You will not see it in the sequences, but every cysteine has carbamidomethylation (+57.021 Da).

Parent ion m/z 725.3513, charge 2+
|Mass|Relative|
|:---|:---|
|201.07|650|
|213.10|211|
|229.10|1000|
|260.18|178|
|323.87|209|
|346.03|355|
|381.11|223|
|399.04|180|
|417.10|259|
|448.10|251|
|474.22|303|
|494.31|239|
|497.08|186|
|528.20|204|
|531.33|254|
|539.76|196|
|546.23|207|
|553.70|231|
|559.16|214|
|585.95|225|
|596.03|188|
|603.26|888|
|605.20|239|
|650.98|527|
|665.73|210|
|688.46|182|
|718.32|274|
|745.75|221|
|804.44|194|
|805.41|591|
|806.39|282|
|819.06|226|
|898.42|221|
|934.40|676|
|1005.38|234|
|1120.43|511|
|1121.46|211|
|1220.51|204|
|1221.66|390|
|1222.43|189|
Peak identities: a(2) = 201.07 | b(2) = 229.10 | y(2) = 260.18 | a(4) = 417.10 | y(4) = 474.22 | y(9)-H2O^2 = 494.31 | y(5) = 603.26 | y(6) = 718.32 | y(7) = 805.41 | y(7) M+1 = 806.39 | y(8) = 934.40 | y(9) = 1005.38 | y(10) = 1120.43 | y(10) M+1 = 1121.46 | y(11) = 1221.66
Peptide candidates: {"VETDAESN(deam)ETIIK": "almost certain"}
Modifications: deamidation on N8 | Elemental formula: C60H100N14O27 | Calculated mass: 1448.6882 Da | Precursor error: -0.1 ppm

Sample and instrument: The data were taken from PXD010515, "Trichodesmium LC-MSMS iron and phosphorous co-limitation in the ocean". Source organism: Trichodesmium erythraeum IMS101. Sample conditions: strain: IMS101. The proteins underwent trypsin digestion. Data were collected on Orbitrap Fusion. Fragment tolerance: 0.5 m/z.